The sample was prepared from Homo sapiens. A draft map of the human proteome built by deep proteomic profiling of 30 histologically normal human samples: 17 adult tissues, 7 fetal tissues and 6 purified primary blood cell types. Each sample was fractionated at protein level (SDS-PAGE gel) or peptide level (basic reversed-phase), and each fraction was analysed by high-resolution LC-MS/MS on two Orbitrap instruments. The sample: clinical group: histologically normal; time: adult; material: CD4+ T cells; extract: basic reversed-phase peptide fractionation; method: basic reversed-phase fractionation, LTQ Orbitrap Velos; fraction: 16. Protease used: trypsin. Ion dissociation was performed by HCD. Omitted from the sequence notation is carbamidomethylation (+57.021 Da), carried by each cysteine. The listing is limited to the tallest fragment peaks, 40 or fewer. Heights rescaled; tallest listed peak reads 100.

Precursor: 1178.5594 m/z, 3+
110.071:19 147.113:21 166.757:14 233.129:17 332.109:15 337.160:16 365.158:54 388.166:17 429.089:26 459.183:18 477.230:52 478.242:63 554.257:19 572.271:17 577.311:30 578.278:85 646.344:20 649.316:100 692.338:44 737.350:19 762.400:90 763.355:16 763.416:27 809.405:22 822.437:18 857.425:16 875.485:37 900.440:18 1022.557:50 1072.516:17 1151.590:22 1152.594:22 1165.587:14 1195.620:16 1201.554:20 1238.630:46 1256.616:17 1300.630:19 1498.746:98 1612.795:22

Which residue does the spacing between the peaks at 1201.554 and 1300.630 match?
Here the gap is 99.076, a match for valine (V) with its residue mass of 99.068.

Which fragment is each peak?
mz,ion
110.071,Imm-H
147.113,y1
337.160,a3
365.158,b3
388.166,int. NCL
477.230,y5
478.242,b4
577.311,b5
578.278,y6
649.316,y7
692.338,b6
737.350,int. PYSEFI
762.400,y8
875.485,y9
900.440,b8
1022.557,y10
1072.516,b10
1151.590,y11
1152.594,y11 13C
1201.554,b11
1238.630,y12
1300.630,b12
1498.746,y14
1612.795,y15

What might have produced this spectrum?
(carb)-PSHLVDAHTAEVNCLSFNPYSEFILATGSADK
Posterior probability: 0.99

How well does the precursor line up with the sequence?
The calculated m/z is 1178.5596, so the error is -0.1 ppm.